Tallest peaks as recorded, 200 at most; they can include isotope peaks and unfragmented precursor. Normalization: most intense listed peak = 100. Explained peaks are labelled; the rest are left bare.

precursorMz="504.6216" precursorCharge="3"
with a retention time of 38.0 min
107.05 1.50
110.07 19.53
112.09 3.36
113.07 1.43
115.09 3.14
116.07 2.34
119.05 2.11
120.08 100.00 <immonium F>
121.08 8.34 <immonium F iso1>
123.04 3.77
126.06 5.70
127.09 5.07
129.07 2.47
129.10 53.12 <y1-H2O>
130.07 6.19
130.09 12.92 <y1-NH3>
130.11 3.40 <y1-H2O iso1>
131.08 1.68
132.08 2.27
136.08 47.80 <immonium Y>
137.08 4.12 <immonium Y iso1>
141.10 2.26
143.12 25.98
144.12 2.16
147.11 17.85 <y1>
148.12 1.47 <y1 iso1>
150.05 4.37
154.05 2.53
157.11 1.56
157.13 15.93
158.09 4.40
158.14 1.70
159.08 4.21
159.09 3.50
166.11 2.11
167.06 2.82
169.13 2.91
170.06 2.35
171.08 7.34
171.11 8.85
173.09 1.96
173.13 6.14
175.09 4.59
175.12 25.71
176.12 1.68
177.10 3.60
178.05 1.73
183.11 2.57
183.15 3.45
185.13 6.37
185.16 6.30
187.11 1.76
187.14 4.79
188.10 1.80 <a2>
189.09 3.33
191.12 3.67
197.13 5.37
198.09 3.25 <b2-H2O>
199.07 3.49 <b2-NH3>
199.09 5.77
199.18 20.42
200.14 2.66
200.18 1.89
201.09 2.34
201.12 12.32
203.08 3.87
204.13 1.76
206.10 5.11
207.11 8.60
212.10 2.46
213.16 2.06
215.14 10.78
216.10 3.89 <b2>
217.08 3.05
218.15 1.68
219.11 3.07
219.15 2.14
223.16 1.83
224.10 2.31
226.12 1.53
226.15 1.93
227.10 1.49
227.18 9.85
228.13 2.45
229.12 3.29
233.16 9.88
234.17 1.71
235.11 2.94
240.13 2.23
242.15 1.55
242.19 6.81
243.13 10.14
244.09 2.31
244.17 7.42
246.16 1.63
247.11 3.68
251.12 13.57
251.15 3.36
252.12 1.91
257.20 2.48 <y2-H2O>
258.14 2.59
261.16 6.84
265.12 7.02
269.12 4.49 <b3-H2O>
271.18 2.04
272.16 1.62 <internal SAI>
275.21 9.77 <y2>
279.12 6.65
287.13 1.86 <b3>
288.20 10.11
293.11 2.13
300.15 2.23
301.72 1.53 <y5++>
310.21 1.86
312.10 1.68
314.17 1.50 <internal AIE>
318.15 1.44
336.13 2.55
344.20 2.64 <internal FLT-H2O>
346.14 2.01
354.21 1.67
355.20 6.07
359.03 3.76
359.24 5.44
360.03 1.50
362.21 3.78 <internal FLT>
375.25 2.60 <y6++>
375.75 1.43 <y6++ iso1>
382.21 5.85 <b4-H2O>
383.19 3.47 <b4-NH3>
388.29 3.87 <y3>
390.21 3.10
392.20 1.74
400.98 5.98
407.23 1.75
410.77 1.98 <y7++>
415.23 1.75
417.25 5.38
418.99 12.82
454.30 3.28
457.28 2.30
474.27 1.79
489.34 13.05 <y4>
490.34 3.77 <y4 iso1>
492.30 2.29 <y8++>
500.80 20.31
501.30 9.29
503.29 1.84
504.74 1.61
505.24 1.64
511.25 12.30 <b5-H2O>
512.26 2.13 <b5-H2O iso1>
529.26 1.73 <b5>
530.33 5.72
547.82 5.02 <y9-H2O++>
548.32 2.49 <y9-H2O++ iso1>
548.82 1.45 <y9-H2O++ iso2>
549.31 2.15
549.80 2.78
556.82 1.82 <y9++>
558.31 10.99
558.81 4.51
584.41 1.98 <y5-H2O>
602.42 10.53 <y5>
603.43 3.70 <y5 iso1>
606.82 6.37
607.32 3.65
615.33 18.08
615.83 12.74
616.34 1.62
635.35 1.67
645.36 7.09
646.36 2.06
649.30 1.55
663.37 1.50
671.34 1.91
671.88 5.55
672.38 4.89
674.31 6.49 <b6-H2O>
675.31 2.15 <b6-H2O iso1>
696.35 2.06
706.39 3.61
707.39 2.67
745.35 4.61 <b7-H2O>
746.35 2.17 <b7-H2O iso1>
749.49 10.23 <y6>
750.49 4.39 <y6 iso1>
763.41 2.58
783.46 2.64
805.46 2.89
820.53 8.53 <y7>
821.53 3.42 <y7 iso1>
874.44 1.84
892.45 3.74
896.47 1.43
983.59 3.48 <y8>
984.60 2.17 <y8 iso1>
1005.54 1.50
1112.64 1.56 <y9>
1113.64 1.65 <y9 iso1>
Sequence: QSAIEYAFLTLKK (prob. 99%)
Mods: none
Calculated mass: 1510.8395 Da
Precursor error: +2.3 ppm
Cleavages seen: 11 of 12
Taxon: Aliivibrio salmonicida
Neutral mass: 1510.843 Da
Residues the ladder does not order: Q1-S2

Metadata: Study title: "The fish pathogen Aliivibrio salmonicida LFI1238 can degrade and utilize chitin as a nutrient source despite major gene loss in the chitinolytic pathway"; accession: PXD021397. This sample is of Aliivibrio salmonicida LFI1238 origin. Experimental condition: strain: LFI1238; medium: minimal medium with 1% beta-chitin as sole carbon source; time: mid-exponential phase. Proteins were cut into peptides with trypsin. MS2 spectra: HCD, acquired on Q Exactive.